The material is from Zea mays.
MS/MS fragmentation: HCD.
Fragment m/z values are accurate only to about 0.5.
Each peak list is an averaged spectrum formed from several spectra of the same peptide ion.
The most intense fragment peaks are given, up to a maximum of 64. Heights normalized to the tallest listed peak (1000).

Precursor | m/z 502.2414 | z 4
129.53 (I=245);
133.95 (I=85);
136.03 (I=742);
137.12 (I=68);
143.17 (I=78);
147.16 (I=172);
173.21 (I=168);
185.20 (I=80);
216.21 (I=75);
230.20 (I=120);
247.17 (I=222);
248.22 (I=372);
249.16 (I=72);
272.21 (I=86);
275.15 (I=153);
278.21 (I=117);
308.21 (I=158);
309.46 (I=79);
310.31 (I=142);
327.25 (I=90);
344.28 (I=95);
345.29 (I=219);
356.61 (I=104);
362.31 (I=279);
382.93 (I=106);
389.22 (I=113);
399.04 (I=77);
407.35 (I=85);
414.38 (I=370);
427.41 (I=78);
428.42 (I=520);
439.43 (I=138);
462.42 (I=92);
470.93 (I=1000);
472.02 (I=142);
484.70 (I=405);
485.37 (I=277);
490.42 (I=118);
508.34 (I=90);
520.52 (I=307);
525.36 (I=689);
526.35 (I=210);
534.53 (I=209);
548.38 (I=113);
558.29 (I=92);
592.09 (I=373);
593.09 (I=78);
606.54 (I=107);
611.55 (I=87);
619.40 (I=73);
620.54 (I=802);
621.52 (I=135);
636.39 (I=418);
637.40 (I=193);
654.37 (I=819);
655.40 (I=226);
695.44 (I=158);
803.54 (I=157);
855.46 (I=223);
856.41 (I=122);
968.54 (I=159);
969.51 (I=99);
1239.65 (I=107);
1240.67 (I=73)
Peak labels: immonium Y 136.03; y1 147.16; y2-H2O 230.20; y2 248.22; b3 308.21; y3-H2O 344.28; y3-NH3 345.29; b9 3+ 356.61; y3 362.31; b7 2+ 428.42; b8 2+ 484.70; y4-NH3 508.34; y4 525.36; y4 M+1 526.35; b9 2+ 534.53; b5 558.29; b10 2+ 592.09; b11-H2O 2+ 611.55; b11 2+ 620.54; y5-H2O 636.39; y5 654.37; y5 M+1 655.40; b6 695.44; b7 855.46; b7 M+1 856.41; b8 968.54; b8 M+1 969.51; b11 1239.65; b11 M+1 1240.67
ID: SGYIHHC[Carbamidomethyl]LVDGLEYNTK
Confidence: confident, 99%
Other candidates: -
PTMs: carbamidomethylation on C7
Calculated monoisotopic mass: 2004.9364 Da
Intensity explained: 60%
Residues the ladder does not order: S1-Y3, I4-H5